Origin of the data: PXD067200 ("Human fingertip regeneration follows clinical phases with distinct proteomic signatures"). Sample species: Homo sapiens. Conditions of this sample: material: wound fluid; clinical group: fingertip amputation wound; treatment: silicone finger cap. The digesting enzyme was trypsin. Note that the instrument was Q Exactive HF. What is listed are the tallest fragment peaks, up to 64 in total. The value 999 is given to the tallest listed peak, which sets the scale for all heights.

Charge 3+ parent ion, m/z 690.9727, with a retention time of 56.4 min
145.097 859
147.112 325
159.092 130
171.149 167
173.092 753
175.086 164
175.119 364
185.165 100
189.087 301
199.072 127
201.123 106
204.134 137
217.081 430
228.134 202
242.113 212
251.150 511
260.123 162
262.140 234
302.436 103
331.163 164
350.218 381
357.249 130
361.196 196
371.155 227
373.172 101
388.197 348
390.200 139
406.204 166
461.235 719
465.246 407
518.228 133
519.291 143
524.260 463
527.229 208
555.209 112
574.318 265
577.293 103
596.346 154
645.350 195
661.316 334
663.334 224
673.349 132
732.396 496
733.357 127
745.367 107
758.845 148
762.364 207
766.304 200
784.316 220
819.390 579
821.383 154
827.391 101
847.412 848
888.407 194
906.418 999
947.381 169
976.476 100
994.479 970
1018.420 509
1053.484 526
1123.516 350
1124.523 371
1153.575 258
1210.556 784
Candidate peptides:
#1 TSDNHGATYAFSGTHYWR (99%)
Calculated mass: 2069.8980 Da | Bond coverage: 13 of 17 | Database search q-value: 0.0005 | From protein: Hemopexin (HPX, P02790) | Position in protein: 267-284 | Measured neutral mass: 2069.896 Da | Termini: one end was not made by the enzyme | Order taken from the database: T1-S2, D3-N4, G6-T8
Peak labels:
- imm W, 159.092
- y1, 175.119
- b2, 189.087
- y4^2+, 331.163
- y2, 361.196
- y5-17^2+, 373.172
- y3, 524.260
- b5, 555.209
- y4, 661.316
- y13^2+, 758.845
- y5, 762.364
- b8-18, 766.304
- b8, 784.316
- y6, 819.390
- y14^2+, 827.391
- y7-18, 888.407
- y7, 906.418
- b9, 947.381
- b10, 1018.420
- y8, 1053.484
- y9, 1124.523